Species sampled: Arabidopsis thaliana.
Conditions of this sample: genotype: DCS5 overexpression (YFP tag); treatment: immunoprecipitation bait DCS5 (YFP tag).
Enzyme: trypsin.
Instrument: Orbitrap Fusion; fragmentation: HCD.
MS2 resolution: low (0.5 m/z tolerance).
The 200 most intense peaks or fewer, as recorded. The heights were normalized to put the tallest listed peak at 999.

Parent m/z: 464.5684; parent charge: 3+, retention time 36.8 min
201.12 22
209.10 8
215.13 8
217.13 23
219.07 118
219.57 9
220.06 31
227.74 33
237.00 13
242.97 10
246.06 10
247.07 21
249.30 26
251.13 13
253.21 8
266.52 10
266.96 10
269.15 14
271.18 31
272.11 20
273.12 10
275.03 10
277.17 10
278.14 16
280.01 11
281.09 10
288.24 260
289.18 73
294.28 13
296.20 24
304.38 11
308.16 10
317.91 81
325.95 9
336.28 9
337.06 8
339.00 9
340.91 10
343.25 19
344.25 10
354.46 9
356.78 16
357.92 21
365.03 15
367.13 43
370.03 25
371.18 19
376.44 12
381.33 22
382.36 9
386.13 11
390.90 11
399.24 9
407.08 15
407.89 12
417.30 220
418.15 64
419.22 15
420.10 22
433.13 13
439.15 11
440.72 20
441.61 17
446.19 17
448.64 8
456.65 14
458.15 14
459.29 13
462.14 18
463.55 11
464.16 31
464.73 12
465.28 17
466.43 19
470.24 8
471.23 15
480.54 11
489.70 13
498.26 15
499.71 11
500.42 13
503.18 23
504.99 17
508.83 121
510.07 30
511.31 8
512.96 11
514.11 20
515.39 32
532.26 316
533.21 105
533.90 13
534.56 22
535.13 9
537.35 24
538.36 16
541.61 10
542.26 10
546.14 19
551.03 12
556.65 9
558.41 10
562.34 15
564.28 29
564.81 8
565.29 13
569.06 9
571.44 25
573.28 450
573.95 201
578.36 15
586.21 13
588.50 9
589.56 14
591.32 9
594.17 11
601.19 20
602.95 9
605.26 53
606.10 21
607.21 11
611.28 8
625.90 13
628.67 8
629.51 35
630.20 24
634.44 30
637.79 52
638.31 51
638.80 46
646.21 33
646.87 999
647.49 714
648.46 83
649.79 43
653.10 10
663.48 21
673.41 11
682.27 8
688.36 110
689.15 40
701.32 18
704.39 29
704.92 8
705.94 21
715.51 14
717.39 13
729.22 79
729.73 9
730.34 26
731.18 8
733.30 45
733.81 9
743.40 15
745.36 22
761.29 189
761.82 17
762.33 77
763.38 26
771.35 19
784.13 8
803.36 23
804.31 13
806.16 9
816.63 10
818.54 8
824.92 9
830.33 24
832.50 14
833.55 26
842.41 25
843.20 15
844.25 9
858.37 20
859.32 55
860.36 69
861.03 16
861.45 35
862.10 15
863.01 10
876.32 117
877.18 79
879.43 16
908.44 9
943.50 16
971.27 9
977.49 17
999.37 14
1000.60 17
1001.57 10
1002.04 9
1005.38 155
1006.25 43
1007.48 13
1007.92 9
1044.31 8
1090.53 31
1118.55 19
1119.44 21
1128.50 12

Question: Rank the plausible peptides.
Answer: VFERGDGVDELR
Estimated probability: 99%

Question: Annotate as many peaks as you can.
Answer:
219.07: a2
247.07: b2
271.18: y2-NH3
288.24: y2
417.30: y3
418.15: y3 13C
508.83: y9²⁺
532.26: y4 or b4
573.28: y10²⁺
646.87: y11²⁺
688.36: y6
704.39: b6
761.29: b7
803.36: y7
804.31: y7 13C

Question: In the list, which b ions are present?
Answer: b2, b6 and b7.

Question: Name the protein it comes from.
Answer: 3-ketoacyl-CoA thiolase 2, peroxisomal (PED1, Q56WD9), residues 435 to 446.

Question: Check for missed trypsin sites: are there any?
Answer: 1 skipped, after R4.